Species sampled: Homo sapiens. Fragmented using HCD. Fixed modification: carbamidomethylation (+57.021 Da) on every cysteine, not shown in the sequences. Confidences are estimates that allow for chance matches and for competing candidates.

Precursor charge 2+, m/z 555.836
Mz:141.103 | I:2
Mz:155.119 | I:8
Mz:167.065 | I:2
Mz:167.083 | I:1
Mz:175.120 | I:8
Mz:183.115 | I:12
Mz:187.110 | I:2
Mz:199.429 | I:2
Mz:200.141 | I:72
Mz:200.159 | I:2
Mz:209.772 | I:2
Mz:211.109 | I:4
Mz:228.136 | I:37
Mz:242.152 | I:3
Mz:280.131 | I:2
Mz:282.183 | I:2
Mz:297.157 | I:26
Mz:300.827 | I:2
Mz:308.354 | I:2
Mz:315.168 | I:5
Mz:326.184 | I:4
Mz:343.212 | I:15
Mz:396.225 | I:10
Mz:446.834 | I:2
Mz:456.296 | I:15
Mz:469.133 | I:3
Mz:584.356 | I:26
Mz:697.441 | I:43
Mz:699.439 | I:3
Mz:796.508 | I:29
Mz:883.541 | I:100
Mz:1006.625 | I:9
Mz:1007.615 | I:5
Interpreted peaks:
175.120 y1 +R
343.212 y3 +PA
456.296 y4 +L
584.356 y5 +Q
697.441 y6 +L
796.508 y7 +V
883.541 y8 +S
228.136 b2 +NL
315.168 b3 +S
326.184 y3-NH3
211.109 b2-NH3
297.157 b3-H2O
396.225 b4-H2O
200.141 a2
187.110 SV internal
242.152 LQ internal
282.183 LPA internal
Best hit: NLSVLQLPAR (secure)
Modifications: none
Chemical formula: C49H87N15O14
Calculated mass: 1109.6557 Da
Backbone bonds with an ion: 7 of 9
Protein: WD repeat-containing protein 54 (WDR54, Q9H977)
Location: 20-29
Organism: Homo sapiens
Observed mass: 1109.657 Da
Order not shown by the fragments: N1-L2, P8-A9